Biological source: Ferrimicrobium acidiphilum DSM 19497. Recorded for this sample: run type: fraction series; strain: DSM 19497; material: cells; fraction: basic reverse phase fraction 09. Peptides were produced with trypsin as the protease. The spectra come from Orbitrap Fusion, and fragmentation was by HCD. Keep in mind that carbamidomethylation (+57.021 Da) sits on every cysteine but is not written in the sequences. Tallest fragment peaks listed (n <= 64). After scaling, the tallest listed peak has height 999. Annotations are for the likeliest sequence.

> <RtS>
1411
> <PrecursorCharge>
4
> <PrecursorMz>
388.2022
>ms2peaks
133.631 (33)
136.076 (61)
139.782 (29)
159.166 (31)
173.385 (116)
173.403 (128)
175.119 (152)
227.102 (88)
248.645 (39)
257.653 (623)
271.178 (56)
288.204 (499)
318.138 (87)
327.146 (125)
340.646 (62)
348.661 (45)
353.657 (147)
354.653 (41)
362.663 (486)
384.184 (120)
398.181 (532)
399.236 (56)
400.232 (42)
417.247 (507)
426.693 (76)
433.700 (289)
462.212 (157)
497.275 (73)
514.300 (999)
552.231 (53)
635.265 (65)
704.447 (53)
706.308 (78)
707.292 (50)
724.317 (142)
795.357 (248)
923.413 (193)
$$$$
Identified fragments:
m/z 175.12: y1
m/z 288.20: y2
m/z 417.25: y3
m/z 514.30: y4
m/z 257.65: y4++
m/z 552.23: b4
m/z 327.15: b5++
m/z 724.32: b6
m/z 362.66: b6++
m/z 795.36: b7
m/z 398.18: b7++
m/z 433.70: b8++
m/z 923.41: b9
m/z 462.21: b9++
m/z 271.18: y2-NH3
m/z 399.24: y3-H2O
m/z 497.28: y4-NH3
m/z 248.65: y4-H2O++
m/z 635.27: b5-H2O
m/z 318.14: b5-H2O++
m/z 706.31: b6-H2O
m/z 707.29: b6-NH3
m/z 353.66: b6-H2O++
m/z 227.10: int PE
m/z 136.08: imm(Y)
Ranking:
- NHHYTAAAGLPELR (secure)
Mods: none
Formula: C68H104N22O20
Monoisotopic mass: 1548.7797 Da
Error: -0.0 ppm
Explained intensity: 88%
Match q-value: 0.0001
Protein: Aminotransferase (FEAC_05990, A0A0D8FWK7)
Species: Ferrimicrobium acidiphilum
Observed mass: 1548.780 Da